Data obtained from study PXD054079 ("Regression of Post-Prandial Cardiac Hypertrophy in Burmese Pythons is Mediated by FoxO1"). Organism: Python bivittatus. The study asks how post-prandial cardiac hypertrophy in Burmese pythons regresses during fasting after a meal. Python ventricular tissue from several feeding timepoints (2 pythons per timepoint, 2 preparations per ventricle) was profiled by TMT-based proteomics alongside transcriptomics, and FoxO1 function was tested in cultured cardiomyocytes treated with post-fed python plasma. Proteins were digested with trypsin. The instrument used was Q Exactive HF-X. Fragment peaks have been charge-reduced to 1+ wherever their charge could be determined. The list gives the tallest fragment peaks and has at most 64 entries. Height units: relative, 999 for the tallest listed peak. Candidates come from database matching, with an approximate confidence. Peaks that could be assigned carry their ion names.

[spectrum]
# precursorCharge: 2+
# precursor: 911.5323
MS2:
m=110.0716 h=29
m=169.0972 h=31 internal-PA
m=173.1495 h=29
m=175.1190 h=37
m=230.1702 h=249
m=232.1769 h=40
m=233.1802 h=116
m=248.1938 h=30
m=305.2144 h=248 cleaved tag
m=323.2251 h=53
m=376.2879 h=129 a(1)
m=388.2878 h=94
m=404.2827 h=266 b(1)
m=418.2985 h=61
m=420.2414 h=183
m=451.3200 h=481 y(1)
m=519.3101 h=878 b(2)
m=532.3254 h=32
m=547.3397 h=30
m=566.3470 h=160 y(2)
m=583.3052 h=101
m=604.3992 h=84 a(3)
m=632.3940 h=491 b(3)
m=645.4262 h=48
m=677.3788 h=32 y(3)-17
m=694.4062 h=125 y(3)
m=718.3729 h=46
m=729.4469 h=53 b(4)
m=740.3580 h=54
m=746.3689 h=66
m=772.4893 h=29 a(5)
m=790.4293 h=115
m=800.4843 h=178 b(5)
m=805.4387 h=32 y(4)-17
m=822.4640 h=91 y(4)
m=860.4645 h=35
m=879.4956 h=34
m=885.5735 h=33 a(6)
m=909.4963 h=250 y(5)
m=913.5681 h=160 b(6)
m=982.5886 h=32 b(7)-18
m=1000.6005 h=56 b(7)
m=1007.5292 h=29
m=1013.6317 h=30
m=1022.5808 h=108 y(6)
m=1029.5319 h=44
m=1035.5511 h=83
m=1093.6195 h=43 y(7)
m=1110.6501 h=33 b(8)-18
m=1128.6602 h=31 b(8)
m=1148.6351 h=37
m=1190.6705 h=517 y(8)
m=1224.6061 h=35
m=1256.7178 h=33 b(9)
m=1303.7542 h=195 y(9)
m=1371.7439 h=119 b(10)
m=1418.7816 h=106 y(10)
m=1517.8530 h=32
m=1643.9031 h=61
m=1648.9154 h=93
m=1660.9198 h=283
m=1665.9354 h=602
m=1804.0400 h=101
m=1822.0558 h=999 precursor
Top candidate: [+304.2071]-VDLPALSQQDK[+304.2071] (secure, 99%)
Mods: a TMTpro tag on the N-terminus and a TMTpro tag on K11; Chemical formula: C68[13C]14H138N16[15N]4O25; Error: +0.4 ppm; Intensity explained: 67%; Cleavages seen: 10 of 10; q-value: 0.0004